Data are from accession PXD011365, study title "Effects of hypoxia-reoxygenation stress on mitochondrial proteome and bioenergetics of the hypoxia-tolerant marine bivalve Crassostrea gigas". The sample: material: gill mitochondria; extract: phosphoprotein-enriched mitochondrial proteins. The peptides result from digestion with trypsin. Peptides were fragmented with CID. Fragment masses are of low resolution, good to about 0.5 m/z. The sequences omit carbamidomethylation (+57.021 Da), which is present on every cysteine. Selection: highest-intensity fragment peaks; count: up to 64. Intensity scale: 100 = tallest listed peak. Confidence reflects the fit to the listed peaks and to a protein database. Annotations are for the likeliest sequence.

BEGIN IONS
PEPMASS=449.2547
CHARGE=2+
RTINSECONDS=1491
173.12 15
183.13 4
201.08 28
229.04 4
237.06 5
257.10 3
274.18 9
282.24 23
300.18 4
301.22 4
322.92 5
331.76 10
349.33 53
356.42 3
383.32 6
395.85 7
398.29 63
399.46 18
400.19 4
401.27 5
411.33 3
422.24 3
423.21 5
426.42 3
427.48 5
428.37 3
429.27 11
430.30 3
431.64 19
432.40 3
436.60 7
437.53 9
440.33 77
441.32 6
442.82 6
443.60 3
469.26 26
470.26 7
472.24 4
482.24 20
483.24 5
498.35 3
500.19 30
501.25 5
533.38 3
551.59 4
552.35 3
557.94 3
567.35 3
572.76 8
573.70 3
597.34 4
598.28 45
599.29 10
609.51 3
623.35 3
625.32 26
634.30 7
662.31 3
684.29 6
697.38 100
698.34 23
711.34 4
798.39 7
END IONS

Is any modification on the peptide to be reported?
No modifications to list.

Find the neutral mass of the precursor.
That works out to 896.495 Da: (m/z − 1.00728) × 2.

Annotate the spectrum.
301.22 → y3
398.29 → y4
469.26 → y5
598.28 → y6
697.38 → y7
349.33 → y7²⁺
798.39 → y8
201.08 → b2
300.18 → b3
429.27 → b4
500.19 → b5
597.34 → b6
183.13 → b2-H2O
282.24 → b3-H2O
482.24 → b5-H2O
173.12 → a2
472.24 → a5
440.33 → parent-H2O²⁺
399.46 → y4 13C
430.30 → b4 13C
470.26 → y5 13C
483.24 → b5-H2O 13C
501.25 → b5 13C
599.29 → y6 13C
698.34 → y7 13C

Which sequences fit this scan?
VTVEAPPGK
Assignment confidence: very strong, 99%

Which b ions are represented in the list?
b2, b3, b4, b5 and b6.